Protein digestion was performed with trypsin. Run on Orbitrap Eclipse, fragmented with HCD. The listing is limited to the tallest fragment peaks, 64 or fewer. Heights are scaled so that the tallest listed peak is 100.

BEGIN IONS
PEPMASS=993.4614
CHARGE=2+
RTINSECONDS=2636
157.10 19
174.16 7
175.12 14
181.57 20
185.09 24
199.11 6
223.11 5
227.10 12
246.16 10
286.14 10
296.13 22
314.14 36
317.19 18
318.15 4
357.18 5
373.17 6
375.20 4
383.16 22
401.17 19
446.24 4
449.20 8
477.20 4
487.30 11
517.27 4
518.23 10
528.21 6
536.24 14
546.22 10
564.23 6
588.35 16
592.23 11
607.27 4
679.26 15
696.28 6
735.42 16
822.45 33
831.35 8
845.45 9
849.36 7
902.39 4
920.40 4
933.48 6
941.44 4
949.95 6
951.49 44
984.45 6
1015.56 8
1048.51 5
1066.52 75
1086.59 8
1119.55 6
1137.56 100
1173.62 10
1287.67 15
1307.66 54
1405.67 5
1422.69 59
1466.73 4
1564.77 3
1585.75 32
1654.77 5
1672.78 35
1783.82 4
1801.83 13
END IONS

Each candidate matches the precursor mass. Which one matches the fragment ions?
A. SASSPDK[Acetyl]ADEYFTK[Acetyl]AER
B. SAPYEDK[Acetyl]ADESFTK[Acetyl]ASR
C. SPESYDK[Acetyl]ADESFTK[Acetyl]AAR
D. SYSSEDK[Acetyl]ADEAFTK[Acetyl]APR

Choose C, SPESYDK[Acetyl]ADESFTK[Acetyl]AAR. Compare the matched b and y ions: 3 for A, 2 for B, 23 for C and 2 for D.

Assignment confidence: 90%
Explained peaks: a2 (157.10), y1 (175.12), b2 (185.09), PE-CO internal (199.11), PE internal (227.10), y2 (246.16), a3 (286.14), b3-H2O (296.13), b3 (314.14), y3 (317.19), DK[Acetyl]A internal (357.18), a4 (373.17), b4-H2O (383.16), b4 (401.17), YDK[Acetyl] internal (449.20), PESY internal (477.20), y4 (487.30), a5 (536.24), b5-H2O (546.22), b5 (564.23), y5 (588.35), PESYD internal (592.23), b6 (679.26), y6 (735.42), y7 (822.45), b7-H2O (831.35), b7 (849.36), b8-H2O (902.39), b8 (920.40), y8-H2O (933.48), y16-NH3 2+ (941.44), y16 2+ (949.95), y8 (951.49), prec-H2O 2+ (984.45), y9-H2O (1048.51), y9 (1066.52), y10-H2O (1119.55), y10 (1137.56), y11 (1307.66), y12-NH3 (1405.67), y12 (1422.69), y13 (1585.75), y14-H2O (1654.77), y14 (1672.78), y15-H2O (1783.82), y15 (1801.83)